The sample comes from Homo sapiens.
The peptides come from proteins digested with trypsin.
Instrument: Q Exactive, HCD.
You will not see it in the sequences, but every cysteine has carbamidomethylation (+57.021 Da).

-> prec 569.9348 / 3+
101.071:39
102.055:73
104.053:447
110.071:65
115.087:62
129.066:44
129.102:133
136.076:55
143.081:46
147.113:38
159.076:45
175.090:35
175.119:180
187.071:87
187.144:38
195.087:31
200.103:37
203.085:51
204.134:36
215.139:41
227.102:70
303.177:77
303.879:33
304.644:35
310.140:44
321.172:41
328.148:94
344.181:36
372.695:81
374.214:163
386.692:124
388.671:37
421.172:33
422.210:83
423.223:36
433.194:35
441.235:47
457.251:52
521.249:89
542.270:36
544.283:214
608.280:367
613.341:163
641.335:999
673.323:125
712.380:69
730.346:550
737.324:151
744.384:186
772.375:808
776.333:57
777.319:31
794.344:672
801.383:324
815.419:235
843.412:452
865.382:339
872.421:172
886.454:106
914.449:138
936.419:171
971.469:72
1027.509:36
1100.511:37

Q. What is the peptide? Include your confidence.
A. VREGGAAMAAGESM[Oxidation]AQR
ID confidence: 99%

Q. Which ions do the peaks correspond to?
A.
m/z 641.335: b7+
m/z 772.375: b8+
m/z 794.344: y7+
m/z 730.346: y7-CH4SO+
m/z 843.412: b9+
m/z 104.053: Imm-M
m/z 608.280: y5+
m/z 865.382: y8+
m/z 801.383: y8-CH4SO+
m/z 815.419: a9+
m/z 544.283: y5-CH4SO+
m/z 744.384: a8+
m/z 175.119: y1+
m/z 872.421: y9-CH4SO+
m/z 936.419: y9+
m/z 374.214: y3+
m/z 613.341: a7+
m/z 737.324: y6+
m/z 914.449: b10+
m/z 673.323: y6-CH4SO+
m/z 386.692: b8++
m/z 886.454: a10+
m/z 521.249: y4+
m/z 187.071: internal EG
m/z 422.210: b9++
m/z 303.177: y2+
m/z 102.055: Imm-E
m/z 971.469: b11+
m/z 115.087: internal AA-CO
m/z 776.333: y7-H2O+
m/z 457.251: y4-CH4SO+
m/z 203.085: internal AM
m/z 143.081: internal AA
m/z 159.076: internal EG-CO
m/z 129.066: internal GA
m/z 321.172: b7++
m/z 101.071: Imm-Q
m/z 1100.511: b12+
m/z 200.103: internal AQ
m/z 388.671: y7-H2O++
m/z 175.090: internal AM-CO
m/z 304.644: y5++
m/z 433.194: y8++
m/z 777.319: y7-NH3+

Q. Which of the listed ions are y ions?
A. y1, y2, y3, y4, y5, y6, y7, y8 and y9.